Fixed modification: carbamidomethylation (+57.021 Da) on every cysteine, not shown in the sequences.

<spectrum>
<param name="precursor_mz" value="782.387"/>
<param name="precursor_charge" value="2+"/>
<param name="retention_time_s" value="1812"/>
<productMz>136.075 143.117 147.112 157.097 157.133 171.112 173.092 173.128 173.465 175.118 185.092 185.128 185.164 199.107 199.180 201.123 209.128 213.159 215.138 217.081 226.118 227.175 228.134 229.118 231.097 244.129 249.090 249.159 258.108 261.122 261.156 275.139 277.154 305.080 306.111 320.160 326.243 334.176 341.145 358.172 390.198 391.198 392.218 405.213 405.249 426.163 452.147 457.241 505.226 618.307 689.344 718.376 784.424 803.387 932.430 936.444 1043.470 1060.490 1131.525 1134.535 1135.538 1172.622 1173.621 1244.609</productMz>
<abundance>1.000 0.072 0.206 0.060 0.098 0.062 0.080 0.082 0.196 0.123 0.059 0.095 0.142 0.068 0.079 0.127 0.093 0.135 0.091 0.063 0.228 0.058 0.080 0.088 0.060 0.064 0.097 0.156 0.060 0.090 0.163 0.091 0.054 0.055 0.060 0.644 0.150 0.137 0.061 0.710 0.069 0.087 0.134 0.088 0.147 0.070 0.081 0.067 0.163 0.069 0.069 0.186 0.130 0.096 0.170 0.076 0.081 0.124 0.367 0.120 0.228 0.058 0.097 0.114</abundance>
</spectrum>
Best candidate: VGYIAQENALDENK
Confidence: 99%
Calculated monoisotopic mass: 1562.7577 Da
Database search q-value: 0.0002
Stretches of unproven order: V1-G2
Assignments: 136.075 = Imm-Y, 147.112 = y1, 157.097 = b2, 244.129 = y2-NH3, 261.156 = y2, 320.160 = b3, 334.176 = int(GYI), 390.198 = y3, 405.213 = int(GYIA), 505.226 = y4, 618.307 = y5, 689.344 = y6, 803.387 = y7, 932.430 = y8, 1043.470 = y9-NH3, 1060.490 = y9, 1131.525 = y10, 1244.609 = y11

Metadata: The proteins were cleaved with trypsin. Fragmentation was carried out by HCD, with Orbitrap Fusion as the instrument.